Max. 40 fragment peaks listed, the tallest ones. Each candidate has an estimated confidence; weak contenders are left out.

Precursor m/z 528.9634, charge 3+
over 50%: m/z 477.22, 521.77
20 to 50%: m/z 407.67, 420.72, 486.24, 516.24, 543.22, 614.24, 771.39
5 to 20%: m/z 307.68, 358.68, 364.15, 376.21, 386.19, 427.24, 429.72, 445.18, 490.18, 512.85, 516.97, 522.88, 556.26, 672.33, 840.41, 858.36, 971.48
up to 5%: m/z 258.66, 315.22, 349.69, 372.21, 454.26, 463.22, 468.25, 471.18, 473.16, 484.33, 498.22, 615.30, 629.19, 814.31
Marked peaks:
- 258.66: y3-H3PO4++
- 307.68: y3++
- 358.68: y5-H3PO4++
- 364.15: y4++
- 376.21: y1
- 386.19: b6++
- 407.67: y5++
- 420.72: b7-H2O++
- 429.72: b7++
- 445.18: y2-H3PO4
- 454.26: b2-NH3
- 471.18: b2
- 486.24: b8++ or y7++
- 512.85: b9-H2O++
- 516.24: y3-H3PO4
- 521.77: b9++
- 543.22: y2
- 556.26: b10-H3PO4++
- 614.24: y3
- 672.33: b5
- 771.39: b6
- 814.31: y5
- 840.41: b7-H2O
- 858.36: b7
- 971.48: b8
Hits: {"(tmt)-LQGSGVSLAS(ph)K(tmt)": "99%"}
Formula: C60[13C]8H120N15[15N]2O23P
Monoisotopic mass: 1583.8690 Da
Intensity explained: 72%
Bonds covered: 7 of 10
Protein's organism: Homo sapiens
Neutral mass: 1583.868 Da
Order taken from the database: L1-Q2, G3-G5

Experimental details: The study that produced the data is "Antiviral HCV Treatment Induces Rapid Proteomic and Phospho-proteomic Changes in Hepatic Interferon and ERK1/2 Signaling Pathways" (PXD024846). Organism(s): Homo sapiens. Experimental condition: material: liver biopsy; clinical group: chronic hepatitis C virus infection; treatment: before and after direct-acting antiviral therapy mixed in TMT plex. Mass spectrometer: Orbitrap Fusion. MS2 resolution: low (0.5 m/z tolerance).